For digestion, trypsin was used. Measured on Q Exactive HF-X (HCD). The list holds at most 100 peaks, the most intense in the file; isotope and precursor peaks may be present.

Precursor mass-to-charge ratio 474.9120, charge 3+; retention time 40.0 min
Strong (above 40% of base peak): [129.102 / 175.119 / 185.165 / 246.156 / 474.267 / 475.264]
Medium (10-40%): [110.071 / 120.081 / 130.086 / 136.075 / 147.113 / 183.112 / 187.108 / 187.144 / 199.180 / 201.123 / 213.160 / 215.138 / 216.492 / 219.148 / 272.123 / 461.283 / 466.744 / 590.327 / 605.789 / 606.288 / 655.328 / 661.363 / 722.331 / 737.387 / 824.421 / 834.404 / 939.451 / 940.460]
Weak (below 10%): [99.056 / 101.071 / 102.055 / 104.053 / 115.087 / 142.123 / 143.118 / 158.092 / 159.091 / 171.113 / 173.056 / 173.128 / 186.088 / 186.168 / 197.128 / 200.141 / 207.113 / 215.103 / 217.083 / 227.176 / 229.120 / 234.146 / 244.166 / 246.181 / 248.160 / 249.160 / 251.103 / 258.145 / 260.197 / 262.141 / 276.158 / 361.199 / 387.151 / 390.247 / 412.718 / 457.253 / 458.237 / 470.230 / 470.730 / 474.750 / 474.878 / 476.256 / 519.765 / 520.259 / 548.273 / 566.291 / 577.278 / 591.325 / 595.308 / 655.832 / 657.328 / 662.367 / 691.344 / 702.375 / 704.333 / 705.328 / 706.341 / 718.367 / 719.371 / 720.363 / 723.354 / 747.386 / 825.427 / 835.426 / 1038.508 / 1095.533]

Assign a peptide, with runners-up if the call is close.
LVGDVDYEAASKR
Chance of being right: 0.95

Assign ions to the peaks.
102.055 (E immonium), 136.075 (Y immonium), 158.092 (y1-NH3), 175.119 (y1), 185.165 (a2), 186.168 (a2 13C), 213.160 (b2), 272.123 (internal VGD), 387.151 (internal GDVD), 390.247 (y3), 412.718 (y7++), 461.283 (y4), 470.230 (y8++), 470.730 (y8++ 13C), 519.765 (y9++), 577.278 (y10++), 605.789 (y11++), 606.288 (y11++ 13C), 655.328 (y12++), 655.832 (y12++ 13C), 661.363 (y6), 662.367 (y6 13C), 824.421 (y7), 825.427 (y7 13C), 939.451 (y8), 940.460 (y8 13C)

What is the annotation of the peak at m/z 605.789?
The ion y11++ accounts for m/z 605.789: the last 11 residues (GDVDYEAASKR), charge 2+.

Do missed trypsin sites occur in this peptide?
Missed cleavages: 1; C-terminal to K12.

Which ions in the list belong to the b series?
b2.

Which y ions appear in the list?
y1, y3, y4, y6, y7, y8, y9, y10, y11 and y12.